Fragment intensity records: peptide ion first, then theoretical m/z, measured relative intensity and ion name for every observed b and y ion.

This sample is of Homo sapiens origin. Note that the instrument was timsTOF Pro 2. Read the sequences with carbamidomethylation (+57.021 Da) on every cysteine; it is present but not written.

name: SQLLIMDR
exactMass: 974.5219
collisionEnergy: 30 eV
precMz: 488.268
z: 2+
mz_array: [329.182, 421.186, 534.270, 647.354, 760.439, 888.497]
intensity_array: [457, 433, 526, 999, 692, 599]
ann: ["b3", "y3", "y4", "y5", "y6", "y7"]

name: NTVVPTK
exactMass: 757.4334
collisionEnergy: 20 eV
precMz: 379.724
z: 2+
mz_array: [216.098, 248.160, 345.213, 414.235, 444.282, 543.350, 644.398]
intensity_array: [490, 999, 999, 440, 917, 880, 509]
ann: ["b2", "y2", "y3", "b4", "y4", "y5", "y6"]

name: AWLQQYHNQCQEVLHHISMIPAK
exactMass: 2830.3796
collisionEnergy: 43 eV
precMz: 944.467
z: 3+
mz_array: [258.124, 315.203, 371.208, 499.266, 559.327, 623.360, 627.325, 646.359, 759.443, 790.388, 843.378, 896.502, 927.447, 952.977, 968.450, 1021.507, 1033.561, 1036.979, 1093.521, 1103.038, 1137.037, 1146.645, 1167.068, 1231.097, 1259.099, 1380.678]
intensity_array: [570, 801, 451, 164, 310, 576, 553, 412, 999, 423, 643, 570, 576, 677, 711, 875, 344, 198, 519, 435, 536, 130, 502, 502, 660, 327]
ann: ["b2", "y3", "b3", "b4", "y5", "y11++", "b5", "y6", "y7", "b6", "b13++", "y8", "b7", "y16++", "b15++", "y17++", "y9", "b16++", "b17++", "y18++", "b18++", "y10", "y19++", "y20++", "b20++", "y22++"]

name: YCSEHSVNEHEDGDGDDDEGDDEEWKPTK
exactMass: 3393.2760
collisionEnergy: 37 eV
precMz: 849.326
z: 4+
mz_array: [345.213, 473.308, 602.778, 622.243, 659.388, 667.299, 677.235, 686.765, 764.267, 788.430, 916.327, 917.473, 954.374, 1031.354, 1095.875, 1106.421, 1181.899, 1239.413, 1303.934]
intensity_array: [991, 360, 519, 719, 368, 775, 687, 703, 687, 679, 887, 815, 999, 967, 663, 280, 871, 695, 959]
ann: ["y3", "y4", "y10++", "b10++", "y5", "y11++", "b5", "b11++", "b6", "y6", "b16++", "y7", "y17++", "b18++", "b19++", "b9", "b21++", "b22++", "b23++"]

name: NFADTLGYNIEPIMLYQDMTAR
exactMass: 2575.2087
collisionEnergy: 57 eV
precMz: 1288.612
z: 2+
mz_array: [333.156, 347.204, 448.183, 478.244, 549.230, 593.271, 662.314, 719.336, 721.330, 882.399, 884.393, 996.442, 997.477, 1109.526, 1128.518, 1238.569, 1338.654, 1467.697]
intensity_array: [469, 679, 637, 469, 451, 335, 725, 414, 367, 502, 307, 999, 316, 358, 256, 479, 307, 297]
ann: ["b3", "y3", "b4", "y4", "b5", "y5", "b6", "b7", "y6", "b8", "y7", "b9", "y8", "b10", "y9", "b11", "y11", "y12"]

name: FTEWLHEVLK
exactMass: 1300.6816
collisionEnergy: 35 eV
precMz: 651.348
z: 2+
mz_array: [249.123, 359.265, 378.166, 488.308, 564.245, 625.367, 677.329, 738.451, 814.388, 924.530, 943.431, 1042.499, 1053.573, 1154.620, 1155.583]
intensity_array: [318, 421, 643, 429, 214, 999, 277, 741, 253, 816, 169, 108, 414, 226, 238]
ann: ["b2", "y3", "b3", "y4", "b4", "y5", "b5", "y6", "b6", "y7", "b7", "b8", "y8", "y9", "b9"]